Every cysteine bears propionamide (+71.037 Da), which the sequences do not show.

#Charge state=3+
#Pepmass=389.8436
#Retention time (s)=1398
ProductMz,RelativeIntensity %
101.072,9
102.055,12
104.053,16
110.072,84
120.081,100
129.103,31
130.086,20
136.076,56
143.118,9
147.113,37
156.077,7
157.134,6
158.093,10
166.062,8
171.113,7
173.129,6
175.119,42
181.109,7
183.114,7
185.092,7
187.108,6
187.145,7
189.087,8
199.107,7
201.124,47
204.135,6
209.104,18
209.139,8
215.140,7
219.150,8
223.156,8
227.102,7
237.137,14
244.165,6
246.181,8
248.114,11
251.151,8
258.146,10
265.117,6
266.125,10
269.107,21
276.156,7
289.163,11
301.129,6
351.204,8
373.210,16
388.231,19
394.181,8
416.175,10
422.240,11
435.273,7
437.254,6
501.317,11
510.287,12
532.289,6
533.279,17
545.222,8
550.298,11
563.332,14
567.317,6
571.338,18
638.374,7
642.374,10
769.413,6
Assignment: MHFEYSPEK
ID confidence: very strong
Alternative assignments: none found
Elemental formula: C53H74N12O16S
Theoretical neutral mass: 1166.5066 Da
Precursor mass error: +2.0 ppm
Share of listed intensity explained: 48%
Cleavages seen: 6 of 8
Observed mass: 1166.509 Da
Order taken from the database: M1-H2, Y5-S6
Peaks accounted for: 102.055 is imm. E, 104.053 is imm. M, 110.072 is imm. H, 120.081 is imm. F, 129.103 is y1-H2O, 130.086 is y1-NH3, 136.076 is imm. Y, 147.113 is y1, 185.092 is internal SP, 187.108 is y3^2, 199.107 is internal PE-CO, 227.102 is internal PE, 258.146 is y2-H2O, 269.107 is b2, 276.156 is y2, 373.210 is y3, 416.175 is b3, 545.222 is b4

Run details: Digestion protease: trypsin. For these measurements the instrument was Q Exactive.